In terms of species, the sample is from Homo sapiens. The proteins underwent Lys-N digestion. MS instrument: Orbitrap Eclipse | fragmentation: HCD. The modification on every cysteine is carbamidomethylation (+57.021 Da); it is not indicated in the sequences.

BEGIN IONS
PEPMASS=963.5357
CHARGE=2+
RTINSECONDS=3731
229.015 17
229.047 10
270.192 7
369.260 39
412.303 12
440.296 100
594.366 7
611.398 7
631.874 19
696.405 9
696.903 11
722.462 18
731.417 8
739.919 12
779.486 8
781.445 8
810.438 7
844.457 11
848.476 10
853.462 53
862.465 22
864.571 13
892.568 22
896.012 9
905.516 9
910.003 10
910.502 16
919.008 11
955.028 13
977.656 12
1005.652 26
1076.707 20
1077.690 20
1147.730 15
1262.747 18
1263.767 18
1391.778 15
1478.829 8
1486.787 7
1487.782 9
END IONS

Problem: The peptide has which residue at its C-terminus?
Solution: Alanine, written A.

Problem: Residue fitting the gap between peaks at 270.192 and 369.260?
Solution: The difference is 99.068, which corresponds to valine (V), residue mass 99.068.

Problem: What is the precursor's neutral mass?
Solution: From (m/z − 1.00728) × 2 we get 1925.057 Da.

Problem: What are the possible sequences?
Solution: {"RIVAPGKGILAADESTGSIA": "high"}

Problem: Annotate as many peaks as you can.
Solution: b2 = 270.192, b3 = 369.260, a4 = 412.303, b4 = 440.296, b6 = 594.366, b13^2+ = 631.874, b14^2+ = 696.405, b14^2+ isotope = 696.903, b7 = 722.462, b15-NH3^2+ = 731.417, b15^2+ = 739.919, b8 = 779.486, b16-H2O^2+ = 781.445, b17-NH3^2+ = 810.438, b18-H2O^2+ = 853.462, b18^2+ = 862.465, a9 = 864.571, b9 = 892.568, b19-H2O^2+ = 910.003, b19-NH3^2+ = 910.502, b19^2+ = 919.008, precursor-NH3^2+ = 955.028, a10 = 977.656, b10 = 1005.652, b11 = 1076.707, b12 = 1147.730, b13 = 1262.747, b14 = 1391.778, b15 = 1478.829, y16 = 1486.787, y16 isotope = 1487.782

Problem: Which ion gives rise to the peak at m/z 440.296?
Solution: The peak at m/z 440.296 is the ion b4, which here means the first 4 residues (RIVA), charge 1+.

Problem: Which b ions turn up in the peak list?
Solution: b2, b3, b4, b6, b7, b8, b9, b10, b11, b12, b13, b14, b15, b18 and b19.

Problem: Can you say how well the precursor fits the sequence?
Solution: Error in ppm: -0.7 (calculated m/z 963.5364).

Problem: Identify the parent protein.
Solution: Fructose-bisphosphate aldolase A (ALDOA, P04075), residues 22 to 41.